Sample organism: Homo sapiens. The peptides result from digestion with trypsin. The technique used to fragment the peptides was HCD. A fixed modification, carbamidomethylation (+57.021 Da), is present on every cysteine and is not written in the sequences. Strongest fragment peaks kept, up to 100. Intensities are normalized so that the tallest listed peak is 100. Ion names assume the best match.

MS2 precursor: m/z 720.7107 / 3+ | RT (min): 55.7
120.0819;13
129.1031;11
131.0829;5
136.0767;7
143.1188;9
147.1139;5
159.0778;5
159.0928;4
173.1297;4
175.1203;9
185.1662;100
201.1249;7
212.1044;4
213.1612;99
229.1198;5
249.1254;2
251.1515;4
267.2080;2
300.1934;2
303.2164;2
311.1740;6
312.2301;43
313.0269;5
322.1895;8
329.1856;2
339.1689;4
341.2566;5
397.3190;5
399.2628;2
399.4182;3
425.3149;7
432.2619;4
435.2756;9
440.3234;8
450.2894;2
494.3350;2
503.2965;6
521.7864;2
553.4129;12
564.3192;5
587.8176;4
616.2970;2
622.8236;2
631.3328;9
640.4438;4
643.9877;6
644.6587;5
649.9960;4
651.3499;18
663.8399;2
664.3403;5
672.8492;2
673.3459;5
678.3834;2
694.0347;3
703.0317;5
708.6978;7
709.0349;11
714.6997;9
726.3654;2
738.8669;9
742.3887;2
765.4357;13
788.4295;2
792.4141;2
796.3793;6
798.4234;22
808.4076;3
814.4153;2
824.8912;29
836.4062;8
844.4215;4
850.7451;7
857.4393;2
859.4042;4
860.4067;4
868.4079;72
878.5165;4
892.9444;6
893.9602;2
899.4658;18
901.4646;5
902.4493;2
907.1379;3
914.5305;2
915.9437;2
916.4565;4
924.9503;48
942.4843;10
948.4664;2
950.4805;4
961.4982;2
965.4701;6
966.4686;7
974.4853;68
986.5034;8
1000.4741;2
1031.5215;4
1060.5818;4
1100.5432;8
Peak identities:
- 120.0819: immonium F
- 129.1031: y1-H2O
- 147.1139: y1
- 173.1297: LS-CO internal
- 185.1662: a2
- 201.1249: LS internal
- 213.1612: b2
- 249.1254: TF internal
- 300.1934: VLS internal
- 303.2164: y2
- 312.2301: b3
- 397.3190: a4
- 425.3149: b4
- 450.2894: y3
- 494.3350: b5-H2O
- 649.9960: y17^3+
- 714.6997: precursor-H2O^3+
- 738.8669: y12^2+
- 796.3793: y13^2+
- 824.8912: y14^2+
- 836.4062: y15-CH4SO^2+
- 859.4042: y15-H2O^2+
- 868.4079: y15^2+
- 915.9437: y16-H2O^2+
- 924.9503: y16^2+
- 942.4843: y17-CH4SO^2+
- 974.4853: y17^2+
Suggested sequence: VIVLSGDTM(ox)NSTFSEIFRK
Certainty: confident, 99%
Elemental formula: C95H154N24O31S | Calculated monoisotopic mass: 2159.0933 Da | Backbone bonds with an ion: 9 of 18 | Species: Homo sapiens | Neutral mass: 2159.110 Da | Order taken from the database: V1-I2, T8-I16